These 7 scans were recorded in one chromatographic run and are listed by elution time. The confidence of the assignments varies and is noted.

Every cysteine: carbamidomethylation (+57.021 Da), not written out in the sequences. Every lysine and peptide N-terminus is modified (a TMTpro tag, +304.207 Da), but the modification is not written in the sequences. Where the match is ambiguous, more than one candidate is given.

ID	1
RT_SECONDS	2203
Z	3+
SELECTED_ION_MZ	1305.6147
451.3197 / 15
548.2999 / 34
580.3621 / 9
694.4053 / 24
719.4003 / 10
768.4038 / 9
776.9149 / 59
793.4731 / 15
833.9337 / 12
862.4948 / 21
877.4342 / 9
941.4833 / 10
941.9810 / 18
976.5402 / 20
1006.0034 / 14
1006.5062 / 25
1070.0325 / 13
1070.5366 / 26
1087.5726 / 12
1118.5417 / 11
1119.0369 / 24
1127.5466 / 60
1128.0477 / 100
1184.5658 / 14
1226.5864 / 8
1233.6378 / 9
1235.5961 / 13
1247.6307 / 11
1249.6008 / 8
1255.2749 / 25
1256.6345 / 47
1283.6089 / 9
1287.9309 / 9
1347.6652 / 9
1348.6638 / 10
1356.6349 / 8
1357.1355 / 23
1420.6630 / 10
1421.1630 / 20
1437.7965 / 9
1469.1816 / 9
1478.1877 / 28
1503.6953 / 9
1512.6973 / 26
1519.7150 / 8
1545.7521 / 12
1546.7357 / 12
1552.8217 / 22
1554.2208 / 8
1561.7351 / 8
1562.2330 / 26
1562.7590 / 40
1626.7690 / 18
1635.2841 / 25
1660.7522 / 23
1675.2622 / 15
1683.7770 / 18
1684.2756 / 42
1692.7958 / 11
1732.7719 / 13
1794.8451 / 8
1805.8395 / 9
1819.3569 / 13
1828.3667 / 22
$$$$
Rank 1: QDNTNKQDNTNEQDNTNEQNS[Phospho]VNEK via the M+1 peak (confidence 0.90)
Elemental formula: C135[13C]21H253N42[15N]6O66P
Explained intensity: 68%
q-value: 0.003
Fragment matches: b14^2+ iso1 1128.05, b14^2+ 1127.55, b8^2+ 776.91, y23^2+ iso1 1684.28, b2 548.30, b13^2+ iso1 1070.54, b22-H3PO4^2+ iso1 1562.23, b12^2+ iso1 1006.51, b14-NH3^2+ 1119.04, y3 694.41, b18^2+ iso1 1357.14, y11 1660.75, b8 1552.82, y5-H3PO4 862.49, b19^2+ iso1 1421.16, y6-H3PO4 976.54, b11^2+ iso1 941.98, y23^2+ 1683.78, y4 793.47, y1 451.32, y23-NH3^2+ 1675.26, b15^2+ 1184.57, b12^2+ 1006.00, b13^2+ 1070.03, y24-NH3^2+ 1732.77, b9^2+ 833.93, b14-H2O^2+ 1118.54, b7^2+ 719.40, b11^2+ 941.48, b19^2+ 1420.66, y8-H3PO4 1233.64, b5 877.43, b7 1437.80, y2 580.36, b20-NH3^2+ 1469.18, b17-NH3^2+ 1283.61, b8-NH3^2+ 768.40, b16-NH3^2+ 1226.59, b22-H3PO4^2+ 1561.74, b18^2+ 1356.63

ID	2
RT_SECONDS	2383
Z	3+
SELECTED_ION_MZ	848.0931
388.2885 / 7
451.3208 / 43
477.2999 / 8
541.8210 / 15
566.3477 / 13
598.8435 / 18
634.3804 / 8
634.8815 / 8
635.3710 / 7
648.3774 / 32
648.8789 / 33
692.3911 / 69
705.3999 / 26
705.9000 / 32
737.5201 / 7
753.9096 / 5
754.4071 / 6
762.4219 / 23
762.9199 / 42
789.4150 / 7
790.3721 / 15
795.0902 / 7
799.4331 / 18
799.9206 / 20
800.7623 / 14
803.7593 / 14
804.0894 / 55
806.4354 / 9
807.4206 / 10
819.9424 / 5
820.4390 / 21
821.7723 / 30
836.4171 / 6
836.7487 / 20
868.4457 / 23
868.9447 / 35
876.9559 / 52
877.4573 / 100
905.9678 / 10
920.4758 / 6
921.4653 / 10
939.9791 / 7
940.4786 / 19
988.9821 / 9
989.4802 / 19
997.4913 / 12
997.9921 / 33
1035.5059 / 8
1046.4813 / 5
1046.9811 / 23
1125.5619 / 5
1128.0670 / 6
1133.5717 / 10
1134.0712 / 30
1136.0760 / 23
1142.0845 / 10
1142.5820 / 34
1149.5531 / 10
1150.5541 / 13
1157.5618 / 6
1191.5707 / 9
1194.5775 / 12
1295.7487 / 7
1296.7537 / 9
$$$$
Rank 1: KSEENVNNNN[Deamidated]GS[Phospho]DK (confidence 0.85); else other (confidence 0.15)
Elemental formula: C83[13C]21H172N23[15N]6O41P
Explained intensity: 57%
Fragment matches: b10^2+ iso1 877.46, y4-H3PO4 692.39, b10^2+ 876.96, y1 451.32, b8^2+ iso1 762.92, b10-NH3^2+ iso1 868.94, b6^2+ iso1 648.88, b6^2+ 648.38, b7^2+ iso1 705.90, b7^2+ 705.40, b8^2+ 762.42, b10-NH3^2+ 868.45, b5^2+ 598.84, y4 790.37, b4^2+ 541.82, y8-H3PO4 iso1 1150.55, y2 566.35, b13-H3PO4^2+ 997.49, y8-H3PO4 1149.55, y6-H3PO4 921.47, y5-H3PO4 807.42, b6 iso1 1296.75, y7-H3PO4 1035.51, b3^2+ 477.30, b1 737.52, b12-H3PO4^2+ 939.98, b6 1295.75, y3-H3PO4 635.37, b8-NH3^2+ iso1 754.41, b13^2+ 1046.48, b8-NH3^2+ 753.91

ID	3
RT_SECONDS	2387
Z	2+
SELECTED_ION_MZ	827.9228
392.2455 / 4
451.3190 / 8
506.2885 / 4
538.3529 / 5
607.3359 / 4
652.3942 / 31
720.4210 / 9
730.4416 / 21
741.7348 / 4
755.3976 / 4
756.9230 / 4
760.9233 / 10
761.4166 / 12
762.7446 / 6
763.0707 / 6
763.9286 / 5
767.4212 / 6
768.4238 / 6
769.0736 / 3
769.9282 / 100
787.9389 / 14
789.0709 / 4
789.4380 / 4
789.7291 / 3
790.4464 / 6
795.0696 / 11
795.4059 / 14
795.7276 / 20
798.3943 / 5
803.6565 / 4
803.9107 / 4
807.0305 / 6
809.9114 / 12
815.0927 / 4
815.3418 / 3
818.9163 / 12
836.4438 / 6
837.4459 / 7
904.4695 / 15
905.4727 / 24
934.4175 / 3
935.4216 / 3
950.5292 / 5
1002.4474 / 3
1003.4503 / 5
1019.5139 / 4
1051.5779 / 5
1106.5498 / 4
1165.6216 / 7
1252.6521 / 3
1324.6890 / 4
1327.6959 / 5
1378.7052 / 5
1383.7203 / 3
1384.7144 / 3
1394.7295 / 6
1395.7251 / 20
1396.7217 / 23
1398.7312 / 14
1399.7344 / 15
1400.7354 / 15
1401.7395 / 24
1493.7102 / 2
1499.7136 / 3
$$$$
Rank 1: SNTIS[Phospho]DNSK via the M+1 peak (confidence 0.99)
Elemental formula: C53[13C]14H115N14[15N]4O27P
Explained intensity: 25%
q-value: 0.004
Fragment matches: y3 652.39, b6-H3PO4 iso1 905.47, b6-H3PO4 904.47, b4 720.42, y1 451.32, y5-H3PO4 iso1 837.45, y4 iso1 768.42, y5-H3PO4 836.44, y4 767.42, b5-H3PO4 iso1 790.45, b6 iso1 1003.45, y2 538.35, b5-H3PO4 789.44, b3 607.34, b1 392.25, b2 506.29, b6 1002.45, y5 iso1 935.42, y5 934.42

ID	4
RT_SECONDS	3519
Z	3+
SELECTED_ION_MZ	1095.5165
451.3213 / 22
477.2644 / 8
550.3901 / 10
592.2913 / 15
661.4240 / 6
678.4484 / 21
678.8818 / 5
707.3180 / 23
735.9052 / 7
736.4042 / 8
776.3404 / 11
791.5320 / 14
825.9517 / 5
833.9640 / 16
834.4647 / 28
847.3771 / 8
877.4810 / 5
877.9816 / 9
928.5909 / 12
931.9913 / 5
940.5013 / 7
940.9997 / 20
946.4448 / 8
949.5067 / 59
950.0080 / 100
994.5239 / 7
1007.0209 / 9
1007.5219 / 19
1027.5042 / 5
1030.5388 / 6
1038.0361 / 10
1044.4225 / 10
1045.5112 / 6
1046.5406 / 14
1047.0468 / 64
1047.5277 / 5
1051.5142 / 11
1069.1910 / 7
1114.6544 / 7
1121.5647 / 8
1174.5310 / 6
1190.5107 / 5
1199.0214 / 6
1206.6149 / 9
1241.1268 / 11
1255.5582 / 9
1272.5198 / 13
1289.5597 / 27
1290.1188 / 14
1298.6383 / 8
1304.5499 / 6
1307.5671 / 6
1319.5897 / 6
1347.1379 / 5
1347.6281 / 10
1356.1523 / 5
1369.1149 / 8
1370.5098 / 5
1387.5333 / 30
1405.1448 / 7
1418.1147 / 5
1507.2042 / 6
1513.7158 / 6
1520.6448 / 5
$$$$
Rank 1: GDDDS[Phospho]AVNNN[Deamidated]GSSPVNNQGEHIQVK (confidence 0.90)
Elemental formula: C119[13C]14H213N36[15N]4O54P
Explained intensity: 68%
Fragment matches: y15^2+ iso1 950.01, y15^2+ 949.51, b10 1387.53, y12^2+ iso1 834.46, b10-H3PO4 1289.56, b4 707.32, y1 451.32, y3 678.45, y15-NH3^2+ 941.00, y16^2+ iso1 1007.52, y12^2+ 833.96, b3 592.29, y4 791.53, b9 1272.52, y5 928.59, b5-H3PO4 776.34, y22^2+ iso1 1347.63, b7 1044.42, y2 550.39, y13^2+ iso1 877.98, y16^2+ 1007.02, b2 477.26, y10^2+ iso1 736.40, b7-H3PO4 946.44, b6-H3PO4 847.38, y15-H2O^2+ 940.50, y7 1114.65, y10^2+ 735.91, b9-H3PO4 1174.53, y3-NH3 661.42, y9^2+ 678.88, b10-NH3 1370.51, y22^2+ 1347.14, y13^2+ 877.48, b13-H3PO4 1520.64

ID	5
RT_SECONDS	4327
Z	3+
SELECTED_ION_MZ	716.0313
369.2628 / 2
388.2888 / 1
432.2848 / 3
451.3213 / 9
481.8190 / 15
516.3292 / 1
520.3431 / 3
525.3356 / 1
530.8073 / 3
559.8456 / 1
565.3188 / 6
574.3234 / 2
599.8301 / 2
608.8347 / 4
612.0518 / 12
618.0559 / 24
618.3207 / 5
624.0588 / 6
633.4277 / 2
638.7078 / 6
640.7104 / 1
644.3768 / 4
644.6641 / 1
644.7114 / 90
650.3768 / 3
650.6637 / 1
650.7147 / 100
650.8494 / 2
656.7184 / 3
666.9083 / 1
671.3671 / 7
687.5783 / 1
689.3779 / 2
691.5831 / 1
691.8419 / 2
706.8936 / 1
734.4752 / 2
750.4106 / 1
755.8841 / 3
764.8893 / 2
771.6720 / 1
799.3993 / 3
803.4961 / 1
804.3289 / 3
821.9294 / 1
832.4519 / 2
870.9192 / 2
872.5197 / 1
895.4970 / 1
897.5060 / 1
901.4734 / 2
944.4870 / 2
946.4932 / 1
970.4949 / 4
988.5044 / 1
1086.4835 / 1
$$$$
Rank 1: KGS[Phospho]VSS[Phospho]TIS[Phospho]K (confidence 0.90); else KGS[Phospho]VS[Phospho]STIS[Phospho]K (confidence 0.10)
Same sequence; the site is what is uncertain.
Elemental formula: C65[13C]21H154N15[15N]6O34P3
Explained intensity: 20%
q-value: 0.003
Fragment matches for the leading candidate: b4-H3PO4^2+ 481.82, y1 451.32, b5-H2O^2+ 565.32, y2 618.32, b6-H3PO4^2+ 608.83, y2-H3PO4 520.34, b4^2+ 530.81, b8-H2O^2+ 755.88, b9-H3PO4^2+ 799.40, b3-H3PO4^2+ 432.28, b5^2+ 574.32, b8^2+ 764.89, y5-H3PO4 901.47, y3-H3PO4 633.43, y4 832.45, y4-H3PO4 734.48, b1^2+ 369.26, b5-H3PO4^2+ 525.34, y6-H3PO4 988.50, y6 1086.48

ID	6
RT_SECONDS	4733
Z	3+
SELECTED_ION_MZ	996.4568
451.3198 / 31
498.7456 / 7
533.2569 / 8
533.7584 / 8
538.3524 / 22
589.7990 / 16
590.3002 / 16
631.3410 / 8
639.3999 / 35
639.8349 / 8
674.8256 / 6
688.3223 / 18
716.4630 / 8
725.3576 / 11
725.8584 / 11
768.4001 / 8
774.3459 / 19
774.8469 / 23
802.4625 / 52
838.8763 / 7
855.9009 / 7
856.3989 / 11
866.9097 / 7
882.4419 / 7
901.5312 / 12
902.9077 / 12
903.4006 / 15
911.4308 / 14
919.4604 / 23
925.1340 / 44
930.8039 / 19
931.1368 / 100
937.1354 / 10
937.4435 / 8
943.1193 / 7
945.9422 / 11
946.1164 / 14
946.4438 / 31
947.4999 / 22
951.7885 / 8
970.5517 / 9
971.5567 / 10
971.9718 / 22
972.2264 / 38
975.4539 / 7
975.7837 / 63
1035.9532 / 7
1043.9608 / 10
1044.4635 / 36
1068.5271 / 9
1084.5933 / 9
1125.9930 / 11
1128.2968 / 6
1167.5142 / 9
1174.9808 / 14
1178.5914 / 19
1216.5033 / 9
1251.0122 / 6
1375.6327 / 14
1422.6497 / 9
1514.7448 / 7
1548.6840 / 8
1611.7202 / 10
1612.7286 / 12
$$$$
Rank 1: YYHNNS[Phospho]IVGDQENS[Phospho]VYTSK via the M+1 peak (confidence 0.98)
Elemental formula: C112[13C]14H192N28[15N]4O47P2
Explained intensity: 46%
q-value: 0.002
Fragment matches: y4 802.46, b15-H3PO4^2+ iso1 1044.46, y3 639.40, y1 451.32, b10^2+ iso1 774.85, y2 538.35, b10^2+ 774.35, b7-H3PO4 1178.59, b8^2+ 688.32, b7-H3PO4^2+ iso1 590.30, b7-H3PO4^2+ 589.80, b8 1375.63, y5 901.53, y11 iso1 1612.73, y12^2+ iso1 856.40, b10-H3PO4^2+ iso1 725.86, b10-H3PO4^2+ 725.36, b15-H3PO4^2+ 1043.96, y11 1611.72, y6-H3PO4 iso1 971.56, b17-NH3^2+ 1216.50, y6 1068.53, y7-H3PO4 1084.59, y6-H3PO4 970.55, y9-NH3 1422.65, b3 768.40, b2 631.34, b6-H3PO4^2+ iso1 533.76, b6-H3PO4^2+ 533.26, b5^2+ 498.75, y12^2+ 855.90, b4 882.44

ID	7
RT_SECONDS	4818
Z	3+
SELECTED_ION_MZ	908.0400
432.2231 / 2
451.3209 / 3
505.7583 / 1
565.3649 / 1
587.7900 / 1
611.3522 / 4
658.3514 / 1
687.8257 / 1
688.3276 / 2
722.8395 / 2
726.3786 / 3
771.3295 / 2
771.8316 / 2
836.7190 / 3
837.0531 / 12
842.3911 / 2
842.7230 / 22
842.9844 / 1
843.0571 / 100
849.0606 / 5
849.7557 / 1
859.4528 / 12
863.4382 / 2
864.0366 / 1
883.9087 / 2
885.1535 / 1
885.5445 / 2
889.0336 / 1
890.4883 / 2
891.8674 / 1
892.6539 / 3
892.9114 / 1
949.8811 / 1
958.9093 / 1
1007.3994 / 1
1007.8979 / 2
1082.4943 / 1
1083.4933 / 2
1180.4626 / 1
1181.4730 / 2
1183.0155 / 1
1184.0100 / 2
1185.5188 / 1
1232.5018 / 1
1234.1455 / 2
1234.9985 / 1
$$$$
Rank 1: GQYS[Phospho]NMDS[Phospho]SNYFHDCK via the M+1 peak (confidence 0.55); else GQYS[Phospho]NMDSS[Phospho]NYFHDCK via the M+1 peak (confidence 0.10); else GQY[Phospho]SNMDS[Phospho]SNYFHDCK via the M+1 peak (confidence 0.10); else GQYS[Phospho]NMDSSNY[Phospho]FHDCK via the M+1 peak (confidence 0.05); else other (confidence 0.20)
Same sequence; the site is what is uncertain.
Fragment matches for the leading candidate: y2 611.35, y1 451.32, y3 726.38, y4 863.44, y8^2+ iso1 688.33, y4^2+ 432.22, b7 iso1 1181.47, y9^2+ iso1 771.83, b7-H3PO4 iso1 1083.49, y9^2+ 771.33, b7 1180.46, y5^2+ 505.76, b7-H3PO4 1082.49, y8^2+ 687.83

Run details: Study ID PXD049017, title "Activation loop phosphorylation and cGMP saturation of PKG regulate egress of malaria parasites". The sample originates from Plasmodium falciparum 3D7. Sample details: strain: 3D7; material: schizonts; treatment: compound 2 for 2 h then washout for 15 min; extract: phosphopeptides (SMOAC TiO2 and Fe-NTA), high pH reversed-phase fraction; tmt mix: PKG-GFP control, pkg T695A and pkg T695E lines (rapamycin treated), 3 biological x 2 technical replicates; fraction: 4. Digestion enzyme: trypsin. Which instrument and fragmentation? Orbitrap Eclipse and CID.